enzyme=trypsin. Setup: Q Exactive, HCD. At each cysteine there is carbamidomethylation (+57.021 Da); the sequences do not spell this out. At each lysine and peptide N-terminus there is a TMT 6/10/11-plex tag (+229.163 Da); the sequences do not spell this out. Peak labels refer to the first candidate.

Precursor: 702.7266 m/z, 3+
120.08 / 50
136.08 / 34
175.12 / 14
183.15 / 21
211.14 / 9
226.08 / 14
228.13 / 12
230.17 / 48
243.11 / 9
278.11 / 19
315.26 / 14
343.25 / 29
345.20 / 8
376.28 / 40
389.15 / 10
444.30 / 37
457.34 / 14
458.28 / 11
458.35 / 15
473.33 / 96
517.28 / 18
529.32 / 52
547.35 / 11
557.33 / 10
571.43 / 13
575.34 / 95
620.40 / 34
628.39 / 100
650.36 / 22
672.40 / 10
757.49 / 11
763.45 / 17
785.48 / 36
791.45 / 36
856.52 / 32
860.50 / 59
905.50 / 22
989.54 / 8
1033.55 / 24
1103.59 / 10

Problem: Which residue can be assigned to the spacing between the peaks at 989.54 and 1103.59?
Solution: The peaks are 114.05 apart, matching asparagine (N) with residue mass 114.04.

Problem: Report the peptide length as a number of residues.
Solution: Length: 16 residues.

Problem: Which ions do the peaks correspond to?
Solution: y1 +R = 175.12, y5 = 650.36, y6 +L = 763.45, y7 +P = 860.50, y8 +E = 989.54, y9 +N = 1103.59, b1 +I = 343.25, b2 +T = 444.30, b3 +M = 575.34, b4 +P = 672.40, b5 +I = 785.48, b6 +A = 856.52, b3-H2O = 557.33, a1 = 315.26, a3 = 547.35, a5 = 757.49, PI-CO internal = 183.15, PI internal = 211.14, immonium F = 120.08, tag ion = 230.17

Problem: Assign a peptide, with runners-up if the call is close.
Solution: ITMPIAFNEPLSFLQR
Confidence in the match: 99%
Probably co-isolated: DLAVYNQLLNIFPK/3 at m/z 702.75, with y1 = 376.28, b2 = 458.28, y2 = 473.33, b3 = 529.32, y3 = 620.40, b4 = 628.39, b5 = 791.45, b6 = 905.50, b7 = 1033.55